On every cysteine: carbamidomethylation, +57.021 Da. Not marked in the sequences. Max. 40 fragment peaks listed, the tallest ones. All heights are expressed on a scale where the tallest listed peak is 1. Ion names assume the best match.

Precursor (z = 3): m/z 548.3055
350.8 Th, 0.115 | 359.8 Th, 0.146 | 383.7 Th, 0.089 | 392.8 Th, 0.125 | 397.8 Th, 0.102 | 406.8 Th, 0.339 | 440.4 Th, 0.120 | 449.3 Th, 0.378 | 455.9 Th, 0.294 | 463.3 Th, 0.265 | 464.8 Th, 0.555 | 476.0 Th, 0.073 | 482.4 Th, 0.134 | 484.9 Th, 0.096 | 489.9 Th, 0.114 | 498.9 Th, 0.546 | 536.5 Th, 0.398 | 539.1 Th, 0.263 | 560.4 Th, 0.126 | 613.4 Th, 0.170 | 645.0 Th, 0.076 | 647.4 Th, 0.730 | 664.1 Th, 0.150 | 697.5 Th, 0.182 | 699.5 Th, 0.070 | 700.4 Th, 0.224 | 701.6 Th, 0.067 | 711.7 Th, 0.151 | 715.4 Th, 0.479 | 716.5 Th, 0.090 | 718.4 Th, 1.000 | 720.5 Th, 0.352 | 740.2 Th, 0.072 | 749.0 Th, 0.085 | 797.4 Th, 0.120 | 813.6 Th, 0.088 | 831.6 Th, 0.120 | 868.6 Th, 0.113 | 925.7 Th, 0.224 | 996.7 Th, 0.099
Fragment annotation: y7(2+) (359.8) | b8-H2O(2+) (397.8) | b8(2+) (406.8) | y9-H2O(2+) (455.9) | b9(2+) (463.3) | y9(2+) (464.8) | b10-H2O(2+) (489.9) | b10(2+) (498.9) | y5 (560.4) | y13(2+) (645.0) | y6 (647.4) | b13(2+) (664.1) | b7-H2O (697.5) | y7-H2O (700.4) | b7 (715.4) | b7+i (716.5) | y7 (718.4) | b14(2+) (720.5) | b15(2+) or y15-H2O(2+) (749.0) | y8 (831.6) | b9 (925.7) | b10 (996.7)
Assignment: KLLTGDSPLASNELGK (confidence 99%)
Modified residues: none | Formula: C71H123N19O25 | Theoretical neutral mass: 1641.8938 Da | Mass error: +0.6 ppm | Bonds covered: 8 of 15 | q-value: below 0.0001 | Neutral mass: 1641.895 Da

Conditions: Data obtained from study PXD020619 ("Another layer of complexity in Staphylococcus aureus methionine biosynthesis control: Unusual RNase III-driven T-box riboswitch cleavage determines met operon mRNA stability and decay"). Species: Staphylococcus aureus subsp. aureus str. Newman. enzyme=trypsin. The method of fragmentation was CID. MS2 resolution: low (0.5 m/z tolerance).